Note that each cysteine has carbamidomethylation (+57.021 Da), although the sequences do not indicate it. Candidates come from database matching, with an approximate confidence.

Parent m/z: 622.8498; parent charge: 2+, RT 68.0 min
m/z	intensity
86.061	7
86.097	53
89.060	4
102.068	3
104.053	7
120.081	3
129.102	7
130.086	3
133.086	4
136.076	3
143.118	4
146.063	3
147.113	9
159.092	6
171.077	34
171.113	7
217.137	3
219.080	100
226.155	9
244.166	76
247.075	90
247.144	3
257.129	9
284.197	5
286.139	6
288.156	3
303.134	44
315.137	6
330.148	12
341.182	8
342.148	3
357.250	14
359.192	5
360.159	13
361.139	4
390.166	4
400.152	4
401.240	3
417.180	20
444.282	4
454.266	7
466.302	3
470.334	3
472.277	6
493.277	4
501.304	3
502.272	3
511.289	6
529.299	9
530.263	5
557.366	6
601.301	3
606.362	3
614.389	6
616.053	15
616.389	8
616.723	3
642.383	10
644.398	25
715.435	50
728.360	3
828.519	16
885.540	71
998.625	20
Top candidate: DMLGLASSLLPK (0.99)
Molecular formula: C55H97N13O17S
Precursor error: +0.4 ppm
Bonds covered: 10 of 11
Taxon: Synechocystis sp.
Precursor neutral mass: 1243.685 Da
Order taken from the database: D1-M2
Marked peaks: 86.097 imm. L/I | 104.053 imm. M | 129.102 y1-H2O | 130.086 y1-NH3 | 143.118 internal LG-CO | 147.113 y1 | 171.113 internal LG | 219.080 a2 | 226.155 y2-H2O | 244.166 y2 | 247.075 b2 | 284.197 internal LGL | 288.156 internal SSL | 342.148 b3-H2O | 357.250 y3 | 359.192 internal LASS | 360.159 b3 | 401.240 internal SSLL | 417.180 b4 | 470.334 y4 | 502.272 a5 | 530.263 b5 | 557.366 y5 | 601.301 b6 | 644.398 y6 | 715.435 y7 | 828.519 y8 | 885.540 y9 | 998.625 y10

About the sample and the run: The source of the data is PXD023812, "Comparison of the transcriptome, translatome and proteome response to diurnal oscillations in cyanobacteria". Organism of origin: Synechocystis sp. PCC 6803 substr. GT-I. Recorded for this sample: strain: PCC 6803 substrain GT-I; material: cells; medium: BG-11; setting: turbidostat photobioreactor, artificial day-night light regime, 7% CO2. Protein cleavage by trypsin. Instrument: Q Exactive HF, HCD.